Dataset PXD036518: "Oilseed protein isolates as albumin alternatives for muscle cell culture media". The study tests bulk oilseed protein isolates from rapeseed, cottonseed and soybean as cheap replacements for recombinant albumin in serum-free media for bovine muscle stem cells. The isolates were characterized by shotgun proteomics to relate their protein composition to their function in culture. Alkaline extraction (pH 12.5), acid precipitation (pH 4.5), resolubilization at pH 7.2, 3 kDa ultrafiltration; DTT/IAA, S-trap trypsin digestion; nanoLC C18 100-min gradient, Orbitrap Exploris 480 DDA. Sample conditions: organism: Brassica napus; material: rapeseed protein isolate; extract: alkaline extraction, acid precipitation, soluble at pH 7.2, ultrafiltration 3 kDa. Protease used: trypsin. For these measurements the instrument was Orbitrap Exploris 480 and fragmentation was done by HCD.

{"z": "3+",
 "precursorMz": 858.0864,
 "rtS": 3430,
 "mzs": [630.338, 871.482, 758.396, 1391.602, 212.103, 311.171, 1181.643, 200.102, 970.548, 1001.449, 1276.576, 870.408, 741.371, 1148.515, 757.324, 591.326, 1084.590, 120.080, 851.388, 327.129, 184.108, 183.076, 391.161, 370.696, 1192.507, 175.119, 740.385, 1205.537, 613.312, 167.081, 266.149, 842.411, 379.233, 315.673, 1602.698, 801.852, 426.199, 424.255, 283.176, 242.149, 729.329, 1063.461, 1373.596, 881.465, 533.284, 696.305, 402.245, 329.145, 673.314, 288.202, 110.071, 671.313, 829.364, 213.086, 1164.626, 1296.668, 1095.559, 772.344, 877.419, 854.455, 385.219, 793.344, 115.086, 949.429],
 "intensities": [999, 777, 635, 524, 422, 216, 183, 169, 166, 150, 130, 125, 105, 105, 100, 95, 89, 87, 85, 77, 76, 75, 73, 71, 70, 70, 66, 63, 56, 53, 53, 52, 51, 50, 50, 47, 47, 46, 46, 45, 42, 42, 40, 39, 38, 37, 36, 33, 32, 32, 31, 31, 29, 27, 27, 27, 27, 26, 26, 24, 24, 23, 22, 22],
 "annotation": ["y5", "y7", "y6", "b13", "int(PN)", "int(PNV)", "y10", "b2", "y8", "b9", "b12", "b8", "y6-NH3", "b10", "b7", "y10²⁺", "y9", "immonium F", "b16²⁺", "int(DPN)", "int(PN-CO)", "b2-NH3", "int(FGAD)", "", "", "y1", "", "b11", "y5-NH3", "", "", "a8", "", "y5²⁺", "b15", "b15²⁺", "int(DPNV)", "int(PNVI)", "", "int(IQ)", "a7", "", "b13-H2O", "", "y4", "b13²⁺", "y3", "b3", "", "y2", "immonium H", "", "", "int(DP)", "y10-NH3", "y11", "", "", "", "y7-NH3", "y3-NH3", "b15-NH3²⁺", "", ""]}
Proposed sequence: AQESFGHLMFGADPNVIQPMNIR, probability 99%
Chemical formula: C113H174N32O33S2
Error: +0.4 ppm
Backbone bonds with an ion: 18 of 22
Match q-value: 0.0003
Precursor neutral mass: 2571.237 Da
Stretches of unproven order: A1-Q2, S4-H7